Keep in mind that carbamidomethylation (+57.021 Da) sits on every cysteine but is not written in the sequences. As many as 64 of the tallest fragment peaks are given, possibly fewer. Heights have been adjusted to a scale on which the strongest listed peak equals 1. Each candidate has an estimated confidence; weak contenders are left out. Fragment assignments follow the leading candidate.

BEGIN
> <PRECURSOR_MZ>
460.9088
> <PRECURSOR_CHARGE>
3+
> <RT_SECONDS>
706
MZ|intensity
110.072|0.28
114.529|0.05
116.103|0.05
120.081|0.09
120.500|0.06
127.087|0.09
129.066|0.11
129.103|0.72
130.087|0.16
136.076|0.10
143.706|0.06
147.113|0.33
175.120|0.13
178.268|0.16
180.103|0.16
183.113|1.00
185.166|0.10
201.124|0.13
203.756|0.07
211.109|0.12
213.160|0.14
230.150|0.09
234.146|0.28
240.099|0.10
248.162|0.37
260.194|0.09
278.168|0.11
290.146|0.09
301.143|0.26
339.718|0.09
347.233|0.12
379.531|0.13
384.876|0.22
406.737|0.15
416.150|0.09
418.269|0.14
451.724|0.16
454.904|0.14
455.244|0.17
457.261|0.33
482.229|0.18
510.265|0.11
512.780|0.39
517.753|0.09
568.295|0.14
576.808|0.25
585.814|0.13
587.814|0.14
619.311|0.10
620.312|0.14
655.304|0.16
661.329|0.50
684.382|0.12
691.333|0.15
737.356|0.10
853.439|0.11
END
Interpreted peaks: {"imm(H)": 110.072, "y1-H2O": 129.103, "y1-NH3": 130.087, "y1": 147.113, "a2": 183.113, "y4-NH3++": 201.124, "b2": 211.109, "internal TK": 230.150, "y2": 234.146, "y5++": 278.168, "y3": 347.233, "y7++": 406.737, "y4": 418.269, "parent-H2O+++": 454.904, "y8++": 457.261, "b8++": 482.229, "y9-NH3++": 512.780, "b9++": 517.753, "y10-H2O++": 576.808, "y10++": 585.814}
First choice: (pyro)-QVEQTKEHALSK, 0.99
Elemental formula: C59H97N17O21
Mass error: +0.1 ppm
Matched intensity: 51%
Bonds covered: 8 of 11
From protein: Outer dense fiber protein 2 (ODF2, Q5BJF6)
Residues: 725-736
Residues whose order the peaks leave open: Q1-V2, E3-Q4, K6-E7

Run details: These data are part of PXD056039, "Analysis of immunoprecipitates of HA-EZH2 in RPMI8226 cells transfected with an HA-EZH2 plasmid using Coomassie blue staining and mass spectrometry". The sample is from Homo sapiens. Anti-HA immunoprecipitation from HA-EZH2-transfected RPMI8226 cells; SDS-PAGE, Coomassie-stained bands excised, reduced/alkylated, trypsin digested; nano-LC-MS/MS on LTQ Orbitrap with 1100 HPLC. Sample details: strain: RPMI8226; material: myeloma cell line immunoprecipitate; genotype: transfected with HA-EZH2 plasmid; treatment: anti-HA immunoprecipitation (bait HA-EZH2); extract: anti-HA immunoprecipitate, SDS-PAGE gel band, trypsin digest. Protein digestion was performed with trypsin. MS/MS on LTQ Orbitrap, fragmentation by HCD.